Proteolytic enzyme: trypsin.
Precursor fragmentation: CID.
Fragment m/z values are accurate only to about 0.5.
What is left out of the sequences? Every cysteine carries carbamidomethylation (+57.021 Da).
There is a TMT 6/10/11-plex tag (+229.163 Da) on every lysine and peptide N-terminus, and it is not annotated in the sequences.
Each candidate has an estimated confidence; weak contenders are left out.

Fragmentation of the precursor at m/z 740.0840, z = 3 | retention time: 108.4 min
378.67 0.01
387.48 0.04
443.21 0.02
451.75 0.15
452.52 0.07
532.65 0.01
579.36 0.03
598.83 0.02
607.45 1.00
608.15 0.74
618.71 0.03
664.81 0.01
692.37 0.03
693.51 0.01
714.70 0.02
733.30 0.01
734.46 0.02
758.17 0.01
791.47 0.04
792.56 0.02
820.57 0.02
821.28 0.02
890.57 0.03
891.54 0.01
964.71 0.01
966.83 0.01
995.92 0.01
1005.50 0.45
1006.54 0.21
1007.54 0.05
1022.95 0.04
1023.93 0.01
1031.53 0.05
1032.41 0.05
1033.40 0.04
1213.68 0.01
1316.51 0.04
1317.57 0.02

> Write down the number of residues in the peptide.
The peptide has 15 residues.

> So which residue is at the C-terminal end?
Arginine, symbol R.

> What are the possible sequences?
GYELVVDPVDEQLKR
Confidence in the match: 0.99

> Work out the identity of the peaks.
y8^2+ (607.45), b7 (1005.50), b7 13C (1006.54), y5^2+ (451.75), b14^2+ (1022.95), b5 (791.47), y4^2+ (387.48), b10 (1316.51), b6 (890.57), b3 (579.36), b4 (692.37), y12^2+ (820.57), b10 13C (1317.57), b5 13C (792.56), b4 13C (693.51), y8 (1213.68), b6 13C (891.54)

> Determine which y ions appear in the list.
y4, y5, y8 and y12.